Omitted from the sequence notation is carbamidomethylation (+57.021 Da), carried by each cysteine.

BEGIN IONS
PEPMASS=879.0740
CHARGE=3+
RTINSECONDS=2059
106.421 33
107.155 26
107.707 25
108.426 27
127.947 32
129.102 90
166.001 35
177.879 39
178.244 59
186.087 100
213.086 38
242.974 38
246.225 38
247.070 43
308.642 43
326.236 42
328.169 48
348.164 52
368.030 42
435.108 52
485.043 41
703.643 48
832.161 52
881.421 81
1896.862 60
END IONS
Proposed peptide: GQIPDM[+15.9949]QPAEEIQEATPEQHSQR - 60%; or anything else - 40%
Precursor neutral mass: 2634.200 Da
Peak labels:
mz,ion
186.087,b(2)
881.421,y(7)
328.169,y(5)^2

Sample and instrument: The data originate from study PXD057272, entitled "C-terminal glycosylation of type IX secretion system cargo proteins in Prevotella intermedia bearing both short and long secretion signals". Sample organism: Prevotella intermedia ATCC 25611 = DSM 20706. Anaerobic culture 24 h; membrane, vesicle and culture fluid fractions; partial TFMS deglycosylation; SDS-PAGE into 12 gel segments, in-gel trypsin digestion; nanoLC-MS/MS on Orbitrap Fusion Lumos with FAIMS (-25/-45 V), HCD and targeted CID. Sample conditions: strain: ATCC 25611; medium: brain-heart infusion and tryptic soy broth with hemin, vitamin K and cysteine; time: 24 h growth. Protease: trypsin. Data were collected on Orbitrap Fusion Lumos.